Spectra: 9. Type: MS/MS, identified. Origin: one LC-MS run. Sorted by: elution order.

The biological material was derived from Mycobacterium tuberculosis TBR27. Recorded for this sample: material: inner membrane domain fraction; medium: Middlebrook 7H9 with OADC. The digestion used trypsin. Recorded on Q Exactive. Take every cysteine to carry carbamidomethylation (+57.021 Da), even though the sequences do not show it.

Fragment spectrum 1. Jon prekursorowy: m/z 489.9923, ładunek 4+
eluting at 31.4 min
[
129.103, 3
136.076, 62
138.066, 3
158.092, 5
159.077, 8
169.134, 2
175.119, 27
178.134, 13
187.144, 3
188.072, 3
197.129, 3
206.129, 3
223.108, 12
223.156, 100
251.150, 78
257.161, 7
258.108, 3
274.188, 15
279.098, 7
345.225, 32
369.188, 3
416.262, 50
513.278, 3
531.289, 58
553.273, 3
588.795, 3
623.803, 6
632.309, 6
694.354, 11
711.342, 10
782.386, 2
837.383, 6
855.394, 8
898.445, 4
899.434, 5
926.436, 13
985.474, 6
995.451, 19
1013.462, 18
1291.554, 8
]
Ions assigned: immonium Y (136.076) | y1-NH3 (158.092) | SA internal (159.077) | PV-CO internal (169.134) | y1 (175.119) | PV internal (197.129) | a2 (223.156) | b2 (251.150) | y2-NH3 (257.161) | DAA internal (258.108) | y2 (274.188) | YD internal (279.098) | y3 (345.225) | b10^3+ (369.188) | y4 (416.262) | y5-H2O (513.278) | y5 (531.289) | b10^2+ (553.273) | b11^2+ (588.795) | b12^2+ (632.309) | y6 (694.354) | PVDRQD internal (711.342)
ID: HIPVDRQDGSASYDAAVR
Confidence in the match: very high, 99%
Mass error: -2.5 ppm
Share of listed intensity explained: 79%
Backbone bonds with an ion: 9 of 17
Observed mass: 1955.940 Da

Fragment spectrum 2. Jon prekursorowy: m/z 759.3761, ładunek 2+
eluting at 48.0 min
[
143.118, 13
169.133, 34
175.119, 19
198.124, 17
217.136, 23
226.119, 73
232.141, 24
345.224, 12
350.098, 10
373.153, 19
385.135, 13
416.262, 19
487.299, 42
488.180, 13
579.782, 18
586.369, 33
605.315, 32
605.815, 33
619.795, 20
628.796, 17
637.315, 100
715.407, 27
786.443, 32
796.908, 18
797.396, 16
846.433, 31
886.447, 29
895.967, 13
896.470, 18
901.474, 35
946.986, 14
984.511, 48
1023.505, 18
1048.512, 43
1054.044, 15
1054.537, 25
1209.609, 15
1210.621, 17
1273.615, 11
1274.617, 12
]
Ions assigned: y1 (175.119) | PQ-CO internal (198.124) | a2 (217.136) | PQ internal (226.119) | y2 (232.141) | y3 (345.224) | PQM[+15.9949] internal (373.153) | y4 (416.262) | y5 (487.299) | PQM[+15.9949]D internal (488.180) | y11-H2O^2+ (579.782) | y6 (586.369) | y12-CH4SO^2+ (605.315) | y12-CH4SO^2+ isotope (605.815) | y12-NH3^2+ (628.796) | y12^2+ (637.315) | y7 (715.407) | y8 (786.443) | y9 (901.474) | y10-CH4SO (984.511) | y10 (1048.512) | y12-CH4SO (1209.609) | y12-CH4SO isotope (1210.621) | y12 (1273.615) | y12 isotope (1274.617)
ID: LMPQM[+15.9949]DAEVAALGR
Confidence in the match: very high, 99%
Mass error: -0.1 ppm
Share of listed intensity explained: 72%
Backbone bonds with an ion: 11 of 13
Observed mass: 1516.738 Da

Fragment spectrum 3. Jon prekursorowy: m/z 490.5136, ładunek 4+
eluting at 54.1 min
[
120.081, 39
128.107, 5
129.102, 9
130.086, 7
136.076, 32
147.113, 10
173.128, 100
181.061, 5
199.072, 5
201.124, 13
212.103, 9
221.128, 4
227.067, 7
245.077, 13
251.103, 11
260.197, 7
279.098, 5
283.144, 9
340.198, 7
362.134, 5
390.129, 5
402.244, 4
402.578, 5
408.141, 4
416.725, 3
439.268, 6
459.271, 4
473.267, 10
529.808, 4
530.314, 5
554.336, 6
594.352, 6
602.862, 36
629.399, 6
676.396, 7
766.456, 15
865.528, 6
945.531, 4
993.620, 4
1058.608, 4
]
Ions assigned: immonium F (120.081) | y1-H2O (129.102) | y1-NH3 (130.086) | immonium Y (136.076) | y1 (147.113) | a2 (173.128) | b2 (201.124) | PN internal (212.103) | ED-H2O internal (227.067) | ED internal (245.077) | DY-CO internal (251.103) | y2 (260.197) | DY internal (279.098) | PNK internal (340.198) | EDY-H2O internal (390.129) | y10^3+ (402.244) | y10^3+ isotope (402.578) | EDY internal (408.141) | PNKV internal (439.268) | y9^2+ (554.336) | y10-NH3^2+ (594.352) | y10^2+ (602.862) | y5 (629.399) | y11^2+ (676.396) | y6 (766.456) | y7 (865.528) | y8 (993.620)
ID: SLEDYFPNKVHQQLIK
Confidence in the match: very high, 99%
Mass error: -0.4 ppm
Share of listed intensity explained: 85%
Backbone bonds with an ion: 10 of 15
Observed mass: 1958.025 Da

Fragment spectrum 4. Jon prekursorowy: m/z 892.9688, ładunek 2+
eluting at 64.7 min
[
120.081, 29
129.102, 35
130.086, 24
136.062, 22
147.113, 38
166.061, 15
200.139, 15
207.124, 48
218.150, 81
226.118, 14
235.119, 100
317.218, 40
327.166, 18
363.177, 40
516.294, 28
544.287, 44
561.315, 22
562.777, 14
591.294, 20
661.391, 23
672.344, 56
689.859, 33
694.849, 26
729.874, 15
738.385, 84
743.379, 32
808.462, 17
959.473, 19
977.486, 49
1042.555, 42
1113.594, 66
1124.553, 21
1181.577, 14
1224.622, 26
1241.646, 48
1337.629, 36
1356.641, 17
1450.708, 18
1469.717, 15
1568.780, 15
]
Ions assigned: immonium F (120.081) | y1-H2O (129.102) | y1-NH3 (130.086) | y1 (147.113) | y2-H2O (200.139) | PH-CO internal (207.124) | y2 (218.150) | PH internal (235.119) | y3 (317.218) | PHQ internal (363.177) | a5 (516.294) | b5 (544.287) | b10^2+ (562.777) | b11^2+ (591.294) | y7 (661.391) | b6 (672.344) | y13^2+ (689.859) | y14-NH3^2+ (729.874) | y14^2+ (738.385) | b7 (743.379) | y8 (808.462) | b9-H2O (959.473) | b9 (977.486) | y10 (1042.555) | y11 (1113.594) | b10 (1124.553) | b11 (1181.577) | y12-NH3 (1224.622) | y12 (1241.646) | b13-H2O (1337.629) | b14-H2O (1450.708)
ID: [-17.0265]-QVVPHQASFFGSSLVAK
Confidence in the match: very high, 99%
Mass error: -1.5 ppm
Share of listed intensity explained: 88%
Backbone bonds with an ion: 11 of 16
Observed mass: 1783.923 Da

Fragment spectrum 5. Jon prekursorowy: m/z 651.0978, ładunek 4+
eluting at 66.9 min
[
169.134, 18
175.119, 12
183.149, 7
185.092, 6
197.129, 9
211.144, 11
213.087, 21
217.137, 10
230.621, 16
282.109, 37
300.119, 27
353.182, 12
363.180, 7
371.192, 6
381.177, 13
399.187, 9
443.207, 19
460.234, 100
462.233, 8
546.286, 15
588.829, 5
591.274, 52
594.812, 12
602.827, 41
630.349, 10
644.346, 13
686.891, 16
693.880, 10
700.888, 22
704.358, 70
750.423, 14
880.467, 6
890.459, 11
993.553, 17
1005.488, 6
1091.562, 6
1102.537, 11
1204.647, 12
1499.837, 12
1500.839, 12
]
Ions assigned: PV-CO internal (169.134) | y1 (175.119) | a2 (183.149) | PD-CO internal (185.092) | PV internal (197.129) | b2 (211.144) | PD internal (213.087) | y4^2+ (230.621) | PDS-H2O internal (282.109) | PDS internal (300.119) | y3 (363.180) | VPDS internal (399.187) | y4-NH3 (443.207) | y4 (460.234) | y5 (591.274) | b10^2+ (602.827) | b12^2+ (700.888) | y6 (704.358) | b13^2+ (750.423) | y8 (890.459) | b8 (993.553) | y9 (1005.488) | y10 (1102.537) | b10 (1204.647) | b13 (1499.837) | b13 isotope (1500.839)
ID: IPLYQIHQPNPVVPDSVIMPGMR
Confidence in the match: very high, 99%
Mass error: +0.5 ppm
Share of listed intensity explained: 80%
Backbone bonds with an ion: 12 of 22
Observed mass: 2600.362 Da

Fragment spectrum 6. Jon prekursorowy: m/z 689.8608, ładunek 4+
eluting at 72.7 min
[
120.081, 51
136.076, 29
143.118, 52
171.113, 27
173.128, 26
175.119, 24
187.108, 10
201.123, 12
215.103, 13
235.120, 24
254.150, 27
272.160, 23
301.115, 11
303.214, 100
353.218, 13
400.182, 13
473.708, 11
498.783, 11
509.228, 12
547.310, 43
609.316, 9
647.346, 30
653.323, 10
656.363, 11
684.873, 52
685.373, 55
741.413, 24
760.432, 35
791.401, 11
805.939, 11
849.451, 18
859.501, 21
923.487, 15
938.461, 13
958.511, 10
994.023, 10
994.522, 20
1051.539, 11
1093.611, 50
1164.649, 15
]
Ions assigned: immonium F (120.081) | a2 (143.118) | b2 (171.113) | TV-CO internal (173.128) | y1 (175.119) | TV internal (201.123) | PH internal (235.120) | y7^3+ (254.150) | b3 (272.160) | ADN internal (301.115) | y2 (303.214) | b4-H2O (353.218) | VADN internal (400.182) | y9^2+ (498.783) | y10^2+ (547.310) | y6 (647.346) | b7-H2O (653.323) | y12^2+ (656.363) | y13^2+ (684.873) | y13^2+ isotope (685.373) | y14^2+ (741.413) | y7 (760.432) | y15^2+ (805.939) | y16^2+ (849.451) | y8 (859.501) | y18^2+ (958.511) | y19^2+ (994.023) | y19^2+ isotope (994.522) | y10 (1093.611) | y11 (1164.649)
ID: GITVADNVAAFSELGFAPHVIGATDKR
Confidence in the match: high, 90%
Mass error: -5.5 ppm
Share of listed intensity explained: 86%
Backbone bonds with an ion: 17 of 26
Observed mass: 2755.414 Da

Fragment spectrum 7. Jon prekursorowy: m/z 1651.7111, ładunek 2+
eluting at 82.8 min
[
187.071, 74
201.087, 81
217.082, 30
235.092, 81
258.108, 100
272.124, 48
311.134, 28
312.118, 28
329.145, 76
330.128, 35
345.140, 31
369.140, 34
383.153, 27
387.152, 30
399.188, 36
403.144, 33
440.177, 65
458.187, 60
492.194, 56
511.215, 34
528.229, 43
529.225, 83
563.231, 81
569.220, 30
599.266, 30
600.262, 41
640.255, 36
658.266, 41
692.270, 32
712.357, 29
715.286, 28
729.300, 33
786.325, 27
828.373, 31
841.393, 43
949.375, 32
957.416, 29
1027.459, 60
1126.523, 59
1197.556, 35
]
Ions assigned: y2-H2O (217.082) | y2 (235.092) | GAE internal (258.108) | EAA internal (272.124) | AEE-H2O internal (312.118) | AGAE internal (329.145) | AEE internal (330.128) | AGES internal (345.140) | GAEE internal (387.152) | PTAE internal (399.188) | y4-H2O (403.144) | y5 (492.194) | PTAEE internal (528.229) | y6 (563.231) | b6 (599.266) | y7 (692.270) | b7 (712.357) | b8 (841.393) | y10 (949.375) | b10 (1027.459) | b11 (1126.523) | b12 (1197.556)
ID: APTAEELEGEVAGAEEAEEAAVEAGEAEAAGESE
Confidence in the match: high, 90%
Mass error: -1.2 ppm
Share of listed intensity explained: 57%
Backbone bonds with an ion: 11 of 33
Observed mass: 3301.408 Da

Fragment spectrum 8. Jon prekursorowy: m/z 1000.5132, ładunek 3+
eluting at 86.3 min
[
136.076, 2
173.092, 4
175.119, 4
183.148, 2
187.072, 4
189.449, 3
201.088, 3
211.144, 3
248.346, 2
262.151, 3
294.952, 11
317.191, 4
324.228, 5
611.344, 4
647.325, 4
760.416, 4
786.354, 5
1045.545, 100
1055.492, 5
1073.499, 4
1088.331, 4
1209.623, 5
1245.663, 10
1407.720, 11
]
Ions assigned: a2 (173.092) | y1 (175.119) | PI-CO internal (183.148) | GE internal (187.072) | b2 (201.088) | PI internal (211.144) | y3 (317.191) | PIL internal (324.228) | PILTAD internal (611.344) | y6 (647.325) | y7 (760.416) | b8 (786.354) | y10 (1045.545) | b10-H2O (1055.492) | b10 (1073.499) | y12 (1245.663)
ID: EALGESAQTWPILTADASLPSTLQAMAAR
Confidence in the match: high, 90%
Mass error: +3.6 ppm
Share of listed intensity explained: 80%
Backbone bonds with an ion: 9 of 28
Observed mass: 2998.518 Da

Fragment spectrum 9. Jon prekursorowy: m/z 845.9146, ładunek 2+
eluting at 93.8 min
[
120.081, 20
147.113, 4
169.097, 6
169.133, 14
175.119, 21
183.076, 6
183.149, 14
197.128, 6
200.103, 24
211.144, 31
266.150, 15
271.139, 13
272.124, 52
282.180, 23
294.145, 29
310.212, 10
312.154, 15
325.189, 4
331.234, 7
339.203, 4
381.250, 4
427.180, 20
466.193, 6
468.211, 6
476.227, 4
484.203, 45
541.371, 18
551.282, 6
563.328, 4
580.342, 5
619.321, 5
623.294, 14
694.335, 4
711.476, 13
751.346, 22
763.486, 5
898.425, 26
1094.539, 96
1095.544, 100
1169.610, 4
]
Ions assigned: immonium F (120.081) | PV-CO internal (169.133) | y1 (175.119) | LP-CO internal (183.149) | PV internal (197.128) | LP internal (211.144) | VDG internal (272.124) | b3-H2O (294.145) | LPV internal (310.212) | b3 (312.154) | b4 (427.180) | b5-H2O (466.193) | y3 (476.227) | b5 (484.203) | PVFGAF internal (619.321) | y4 (623.294) | b7 (694.335) | y6 (751.346) | y7 (898.425) | y9 (1094.539) | y9 isotope (1095.544)
ID: [-17.0265]-QTVDGLPVFGAFWDR
Confidence in the match: very high, 99%
Mass error: -0.3 ppm
Share of listed intensity explained: 76%
Backbone bonds with an ion: 10 of 14
Observed mass: 1689.815 Da